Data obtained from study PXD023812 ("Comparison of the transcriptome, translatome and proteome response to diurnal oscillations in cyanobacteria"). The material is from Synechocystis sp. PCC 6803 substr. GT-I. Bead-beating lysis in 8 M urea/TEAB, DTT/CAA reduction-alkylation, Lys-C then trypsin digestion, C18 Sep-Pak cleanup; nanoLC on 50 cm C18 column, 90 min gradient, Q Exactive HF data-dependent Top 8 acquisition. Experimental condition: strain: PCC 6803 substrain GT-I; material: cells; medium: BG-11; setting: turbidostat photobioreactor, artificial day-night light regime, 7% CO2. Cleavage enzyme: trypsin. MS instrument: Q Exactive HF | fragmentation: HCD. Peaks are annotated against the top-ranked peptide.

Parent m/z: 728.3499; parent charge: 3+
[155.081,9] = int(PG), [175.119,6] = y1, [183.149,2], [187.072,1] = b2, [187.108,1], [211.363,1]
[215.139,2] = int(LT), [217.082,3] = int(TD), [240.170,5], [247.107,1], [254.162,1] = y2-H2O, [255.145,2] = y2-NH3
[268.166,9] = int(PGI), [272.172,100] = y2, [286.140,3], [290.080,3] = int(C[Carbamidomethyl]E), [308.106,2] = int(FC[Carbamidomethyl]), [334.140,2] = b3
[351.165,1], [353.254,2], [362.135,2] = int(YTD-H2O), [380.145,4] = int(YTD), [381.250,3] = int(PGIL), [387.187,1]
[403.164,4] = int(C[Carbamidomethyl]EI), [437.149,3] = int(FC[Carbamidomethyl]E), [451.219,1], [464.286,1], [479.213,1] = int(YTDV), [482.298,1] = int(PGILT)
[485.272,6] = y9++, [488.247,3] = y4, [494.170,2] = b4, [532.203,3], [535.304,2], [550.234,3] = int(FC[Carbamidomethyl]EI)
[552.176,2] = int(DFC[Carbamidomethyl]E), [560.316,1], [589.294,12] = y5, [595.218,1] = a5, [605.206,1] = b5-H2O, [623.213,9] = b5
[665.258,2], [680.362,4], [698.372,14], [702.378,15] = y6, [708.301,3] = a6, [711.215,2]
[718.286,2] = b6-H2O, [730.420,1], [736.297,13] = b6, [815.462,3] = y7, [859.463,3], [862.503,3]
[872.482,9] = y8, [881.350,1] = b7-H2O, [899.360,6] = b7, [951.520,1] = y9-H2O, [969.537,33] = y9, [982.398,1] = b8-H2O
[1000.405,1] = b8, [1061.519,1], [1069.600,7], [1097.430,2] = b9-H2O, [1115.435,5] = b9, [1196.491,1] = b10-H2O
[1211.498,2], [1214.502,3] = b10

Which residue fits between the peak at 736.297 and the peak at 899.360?
Difference 163.063, in line with tyrosine (Y) (residue mass 163.063).

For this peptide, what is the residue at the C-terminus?
R, that is, arginine.

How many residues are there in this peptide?
The peptide has 19 residues.

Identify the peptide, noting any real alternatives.
ADFC[Carbamidomethyl]EIYTDVPGILTTDPR (0.99)

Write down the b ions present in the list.
b2, b3, b4, b5, b6, b7, b8, b9 and b10.